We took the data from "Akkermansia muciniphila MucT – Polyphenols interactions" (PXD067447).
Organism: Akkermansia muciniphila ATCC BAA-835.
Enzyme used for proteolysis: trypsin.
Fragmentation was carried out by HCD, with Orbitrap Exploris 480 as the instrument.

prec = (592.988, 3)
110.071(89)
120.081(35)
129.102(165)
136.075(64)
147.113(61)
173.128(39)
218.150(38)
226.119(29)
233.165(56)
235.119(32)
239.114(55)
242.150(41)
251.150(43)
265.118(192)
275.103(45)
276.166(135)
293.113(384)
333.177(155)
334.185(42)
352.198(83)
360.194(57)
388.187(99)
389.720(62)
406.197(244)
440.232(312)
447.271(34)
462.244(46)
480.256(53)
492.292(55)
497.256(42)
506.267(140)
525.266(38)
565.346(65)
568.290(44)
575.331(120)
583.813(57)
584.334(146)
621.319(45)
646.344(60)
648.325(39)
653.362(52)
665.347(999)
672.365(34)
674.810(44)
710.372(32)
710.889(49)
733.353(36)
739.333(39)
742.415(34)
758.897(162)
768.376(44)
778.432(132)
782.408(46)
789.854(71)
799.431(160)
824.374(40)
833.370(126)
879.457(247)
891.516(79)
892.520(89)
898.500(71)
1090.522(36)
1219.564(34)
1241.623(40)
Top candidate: AGGSKLLDGVPEKSGAYK
Certainty: good, 90%
Other candidates: -
Mods: none | Elemental formula: C78H129N21O26 | Monoisotopic mass: 1775.9418 Da | Matched intensity: 20% | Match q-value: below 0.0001 | Source protein: Hyalurononglucosaminidase (Amuc_0052, B2ULA9) | Protein positions: 57-74 | Taxon: Akkermansia muciniphila
Annotated peaks: 129.102: y1-H2O | 136.075: Imm-Y | 147.113: y1 | 440.232: y8²⁺ | 525.266: y5 | 653.362: y6 | 742.415: b8 | 782.408: y7 | 799.431: b9 | 879.457: y8 | 898.500: b10
Another precursor seems to contribute: EYLLPAHQGR [z=2] - 293.113: b2 | 406.197: b3 | 497.256: y4 | 665.347: y6 | 778.432: y7 | 891.516: y8